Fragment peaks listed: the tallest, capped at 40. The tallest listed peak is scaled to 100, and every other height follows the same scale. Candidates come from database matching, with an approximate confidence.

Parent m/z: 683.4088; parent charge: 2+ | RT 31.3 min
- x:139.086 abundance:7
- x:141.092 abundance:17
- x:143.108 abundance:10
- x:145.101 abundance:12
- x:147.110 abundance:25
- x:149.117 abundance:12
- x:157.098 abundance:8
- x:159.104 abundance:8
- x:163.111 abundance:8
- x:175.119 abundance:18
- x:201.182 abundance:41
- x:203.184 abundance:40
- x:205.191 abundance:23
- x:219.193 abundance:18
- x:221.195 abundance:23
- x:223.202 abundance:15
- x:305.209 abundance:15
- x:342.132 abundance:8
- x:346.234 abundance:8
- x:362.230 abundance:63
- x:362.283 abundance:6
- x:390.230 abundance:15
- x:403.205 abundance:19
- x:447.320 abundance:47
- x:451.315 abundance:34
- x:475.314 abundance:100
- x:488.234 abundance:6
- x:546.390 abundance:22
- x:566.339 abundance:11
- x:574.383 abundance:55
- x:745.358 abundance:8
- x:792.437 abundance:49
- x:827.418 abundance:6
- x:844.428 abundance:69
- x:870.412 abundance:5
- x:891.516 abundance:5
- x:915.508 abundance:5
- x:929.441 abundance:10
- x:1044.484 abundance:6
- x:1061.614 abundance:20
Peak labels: y1 +K(itraq8) = 451.315, y2 +D = 566.339, y4 +PE = 792.437, y5 +V = 891.516, b1 +(itraq8)-G = 362.230, b2 +L = 475.314, b3 +V = 574.383, b6 +PED = 915.508, a2 = 447.320, a3 = 546.390, intact tag = 305.209
Proposed peptide: (itraq8)-GLVPEDK(itraq8)
Match probability: 0.95
Runners-up: none close
Formula: C47[13C]14H104N14[15N]2O18
Intensity explained: 46%
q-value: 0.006
Precursor neutral mass: 1364.803 Da

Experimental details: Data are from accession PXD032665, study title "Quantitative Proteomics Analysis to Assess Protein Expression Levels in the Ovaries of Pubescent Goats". The sample was taken from Capra hircus. Experimental condition: strain: Anhui white goat; material: ovary; itraq mix: prepubertal and pubertal ovaries. Cleaved with trypsin. Data acquired on Q Exactive HF.